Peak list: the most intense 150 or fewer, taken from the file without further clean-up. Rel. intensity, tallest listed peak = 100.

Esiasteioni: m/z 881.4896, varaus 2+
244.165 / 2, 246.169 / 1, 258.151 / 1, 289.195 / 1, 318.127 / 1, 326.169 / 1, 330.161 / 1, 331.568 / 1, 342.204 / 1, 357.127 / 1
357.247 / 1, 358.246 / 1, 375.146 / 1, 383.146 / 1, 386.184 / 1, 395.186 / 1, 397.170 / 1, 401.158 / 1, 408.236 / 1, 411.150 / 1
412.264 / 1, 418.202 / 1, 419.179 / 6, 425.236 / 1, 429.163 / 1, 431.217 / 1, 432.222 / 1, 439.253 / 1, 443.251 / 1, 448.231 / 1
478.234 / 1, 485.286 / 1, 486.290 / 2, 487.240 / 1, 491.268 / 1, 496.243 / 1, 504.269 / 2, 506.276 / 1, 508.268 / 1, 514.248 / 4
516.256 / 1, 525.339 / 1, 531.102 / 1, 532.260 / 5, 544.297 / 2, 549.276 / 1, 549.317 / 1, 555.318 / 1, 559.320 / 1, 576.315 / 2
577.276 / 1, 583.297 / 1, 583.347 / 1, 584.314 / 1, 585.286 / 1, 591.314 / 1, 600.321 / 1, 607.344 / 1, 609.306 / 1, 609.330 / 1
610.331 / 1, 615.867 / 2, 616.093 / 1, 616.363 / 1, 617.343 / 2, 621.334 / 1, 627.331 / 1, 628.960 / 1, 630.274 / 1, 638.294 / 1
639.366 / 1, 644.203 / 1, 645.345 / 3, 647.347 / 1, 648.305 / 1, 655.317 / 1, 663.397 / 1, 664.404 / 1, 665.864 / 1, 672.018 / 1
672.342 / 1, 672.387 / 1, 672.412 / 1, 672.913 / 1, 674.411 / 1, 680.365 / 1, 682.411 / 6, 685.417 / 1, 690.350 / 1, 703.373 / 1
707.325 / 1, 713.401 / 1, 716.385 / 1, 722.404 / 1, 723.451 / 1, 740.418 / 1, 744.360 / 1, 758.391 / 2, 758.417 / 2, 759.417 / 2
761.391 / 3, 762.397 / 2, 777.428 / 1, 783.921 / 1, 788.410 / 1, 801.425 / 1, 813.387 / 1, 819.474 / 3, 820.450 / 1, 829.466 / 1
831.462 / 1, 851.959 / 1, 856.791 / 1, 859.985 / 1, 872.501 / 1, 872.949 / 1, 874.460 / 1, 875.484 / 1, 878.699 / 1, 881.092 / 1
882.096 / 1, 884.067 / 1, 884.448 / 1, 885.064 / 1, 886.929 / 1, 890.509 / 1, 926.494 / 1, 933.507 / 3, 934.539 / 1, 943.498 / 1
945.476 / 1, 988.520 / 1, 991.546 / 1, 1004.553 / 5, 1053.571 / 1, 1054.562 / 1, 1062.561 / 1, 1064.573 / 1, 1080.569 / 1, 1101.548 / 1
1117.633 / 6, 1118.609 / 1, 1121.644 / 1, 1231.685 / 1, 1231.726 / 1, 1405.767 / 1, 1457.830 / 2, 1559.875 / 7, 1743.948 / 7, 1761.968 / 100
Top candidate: TTTDLILANHPVELPK
Reliability: very strong
Modified residues: none; Chemical formula: C79H132N20O25; Mass error: -1.5 ppm; Explained intensity: 67%; Bond coverage: 11 of 15; From protein: beta-galactosidase (Amuc_0824, B2UQC2); Position in protein: 1039-1054; Organism: Akkermansia muciniphila; Neutral mass: 1760.965 Da; Specificity: one end was not made by the enzyme; Order taken from the database: T3-D4, P11-V12, P15-K16
Assigned peaks:
y2 244.17
internal TTD 318.13
internal PVE 326.17
internal DLI 342.20
y3 357.25
b4 419.18
internal PVEL 439.25
internal TDLI 443.25
internal NHPV 448.23
y4 486.29
a5 504.27
b5-18 514.25
b5 532.26
y10^2+ 559.32
y11-17^2+ 607.34
y11^2+ 615.87
y11^2+ 13C 616.36
b6-18 627.33
b6 645.35
y12-18^2+ 663.40
y6-18 664.40
y6 682.41
b13^2+ 703.37
b7-18 740.42
y7 819.47
b8 829.47
y8 933.51
b9 943.50
y9 1004.55
b10-18 1062.56
b10 1080.57
y10 1117.63
y14 1559.88
precursor 1761.97

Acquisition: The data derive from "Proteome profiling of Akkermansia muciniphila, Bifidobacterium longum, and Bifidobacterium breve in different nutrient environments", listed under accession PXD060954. Origin (species): Akkermansia muciniphila ATCC BAA-835. Recorded for this sample: strain: ATCC BAA-835; treatment: monoculture; medium: BHI base medium; material: cell pellet; time: 24 h. Proteolysis was carried out with trypsin. MS used: timsTOF Pro.